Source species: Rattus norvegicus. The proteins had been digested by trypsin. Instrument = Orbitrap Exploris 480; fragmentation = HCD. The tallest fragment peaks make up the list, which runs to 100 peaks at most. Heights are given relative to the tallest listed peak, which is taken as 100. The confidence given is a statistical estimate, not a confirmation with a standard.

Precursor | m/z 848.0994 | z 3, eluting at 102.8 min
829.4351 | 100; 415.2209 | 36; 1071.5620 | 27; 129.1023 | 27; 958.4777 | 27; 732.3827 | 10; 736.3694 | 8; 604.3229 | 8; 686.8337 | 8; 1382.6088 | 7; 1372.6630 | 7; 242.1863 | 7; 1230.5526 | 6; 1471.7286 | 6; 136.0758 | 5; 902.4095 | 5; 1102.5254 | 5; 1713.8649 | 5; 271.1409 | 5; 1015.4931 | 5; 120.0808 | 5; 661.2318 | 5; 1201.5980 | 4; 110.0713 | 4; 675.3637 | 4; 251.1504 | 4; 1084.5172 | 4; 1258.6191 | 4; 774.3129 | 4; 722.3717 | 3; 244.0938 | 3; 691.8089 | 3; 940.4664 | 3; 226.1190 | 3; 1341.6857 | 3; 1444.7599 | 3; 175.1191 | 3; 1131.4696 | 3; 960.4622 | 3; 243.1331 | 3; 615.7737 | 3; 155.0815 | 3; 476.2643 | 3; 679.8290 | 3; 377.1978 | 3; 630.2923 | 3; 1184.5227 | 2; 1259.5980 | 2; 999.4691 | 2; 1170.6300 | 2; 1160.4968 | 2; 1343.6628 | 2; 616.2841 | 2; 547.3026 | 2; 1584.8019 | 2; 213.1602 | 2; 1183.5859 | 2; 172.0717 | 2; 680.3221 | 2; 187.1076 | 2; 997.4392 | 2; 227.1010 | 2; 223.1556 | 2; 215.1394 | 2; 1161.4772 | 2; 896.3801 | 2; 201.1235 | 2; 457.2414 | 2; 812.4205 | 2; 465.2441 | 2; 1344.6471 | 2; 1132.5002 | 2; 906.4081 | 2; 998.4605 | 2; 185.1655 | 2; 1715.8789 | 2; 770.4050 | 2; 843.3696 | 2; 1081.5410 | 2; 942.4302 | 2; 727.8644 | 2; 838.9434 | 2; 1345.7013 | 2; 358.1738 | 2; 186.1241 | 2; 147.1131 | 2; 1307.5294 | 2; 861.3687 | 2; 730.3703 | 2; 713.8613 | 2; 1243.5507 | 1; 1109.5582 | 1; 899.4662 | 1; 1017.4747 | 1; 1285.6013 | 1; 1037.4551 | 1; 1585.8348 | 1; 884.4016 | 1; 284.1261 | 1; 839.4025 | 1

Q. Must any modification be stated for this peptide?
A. Yes, the peptide carries methylthio (MMTS) blocking on C5.

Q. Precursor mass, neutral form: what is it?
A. 2541.276 Da, obtained as 3 × (m/z − 1.00728).

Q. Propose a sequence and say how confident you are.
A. LKPEC(mmts)LGDISVGNVLEPGAGAVMAR [99%]

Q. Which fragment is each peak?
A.
175.1191  y1
377.1978  y3
476.2643  y4
547.3026  y5
604.3229  y6
675.3637  y7
732.3827  y8
829.4351  y9
415.2209  y9++
958.4777  y10
1071.5620  y11
1170.6300  y12
1341.6857  y14
242.1863  b2
730.3703  b6
902.4095  b8
1015.4931  b9
1102.5254  b10
1201.5980  b11
1258.6191  b12
1372.6630  b13
686.8337  b13++
1471.7286  b14
736.3694  b14++
1584.8019  b15
1713.8649  b16
940.4664  y10-H2O
884.4016  b8-H2O
998.4605  b9-NH3
1084.5172  b10-H2O
1183.5859  b11-H2O
155.0815  int PG
172.0717  int GN
185.1655  int VL-CO
187.1076  int SV
201.1235  int IS
213.1602  int VL
215.1394  int LE-CO
226.1190  int PGA
227.1010  int PE
243.1331  int LE
271.1409  int VGN
284.1261  int EPG
358.1738  int SVGN
661.2318  int PEC(mmts)LGD

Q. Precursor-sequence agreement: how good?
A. Computed m/z 848.0991, giving +0.4 ppm error.

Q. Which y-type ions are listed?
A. y1, y3, y4, y5, y6, y7, y8, y9, y10, y11, y12 and y14.

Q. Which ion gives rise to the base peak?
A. The peak at m/z 829.4351 belongs to y9, i.e. the last 9 residues (PGAGAVMAR), charge 1+.

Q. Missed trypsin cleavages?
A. Missed sites: 0.